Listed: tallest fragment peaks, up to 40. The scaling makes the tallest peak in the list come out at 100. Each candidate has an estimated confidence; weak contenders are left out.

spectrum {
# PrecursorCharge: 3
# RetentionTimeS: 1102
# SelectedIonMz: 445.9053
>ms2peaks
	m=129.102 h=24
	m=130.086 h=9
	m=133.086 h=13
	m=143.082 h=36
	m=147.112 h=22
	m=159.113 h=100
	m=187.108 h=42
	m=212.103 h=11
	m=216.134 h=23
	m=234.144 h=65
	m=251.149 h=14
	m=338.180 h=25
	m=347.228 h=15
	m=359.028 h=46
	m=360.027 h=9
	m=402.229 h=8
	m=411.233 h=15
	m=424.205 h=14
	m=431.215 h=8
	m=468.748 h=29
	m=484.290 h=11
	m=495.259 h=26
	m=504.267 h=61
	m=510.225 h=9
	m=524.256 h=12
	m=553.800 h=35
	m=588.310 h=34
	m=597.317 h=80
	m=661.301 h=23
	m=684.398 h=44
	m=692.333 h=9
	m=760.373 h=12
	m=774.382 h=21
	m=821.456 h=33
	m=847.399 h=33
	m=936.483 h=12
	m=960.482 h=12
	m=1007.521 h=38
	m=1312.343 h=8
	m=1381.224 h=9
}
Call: (carb)-VSVADHSLHLSK, probability 0.99
Chemical formula: C57H94N18O19; Calculated monoisotopic mass: 1334.6943 Da; Mass error: -0.1 ppm; Share of listed intensity explained: 77%; Bond coverage: 10 of 11; Protein: Peroxiredoxin-4 (PRDX4, Q13162); Organism: Homo sapiens; Measured neutral mass: 1334.694 Da; Stretches of unproven order: S7-L8
Interpreted peaks: 129.102 [y1-H2O], 130.086 [y1-NH3], 143.082 [b1], 147.112 [y1], 159.113 [SV-CO internal], 187.108 [SV internal], 212.103 [b2-H2O], 216.134 [y2-H2O], 234.144 [y2], 251.149 [LH internal], 338.180 [HSL internal], 347.228 [y3], 402.229 [y7-H2O 2+], 411.233 [y7 2+], 468.748 [y8 2+], 484.290 [y4], 495.259 [y9-H2O 2+], 504.267 [y9 2+], 553.800 [y10 2+], 588.310 [y11-H2O 2+], 597.317 [y11 2+], 684.398 [y6], 821.456 [y7], 936.483 [y8], 1007.521 [y9]

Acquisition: The sample derives from Homo sapiens. Sample conditions: run type: fraction series; strain: HEK293; material: cells; fraction: 17. Digestion of the proteins employed trypsin. Fragmented by HCD.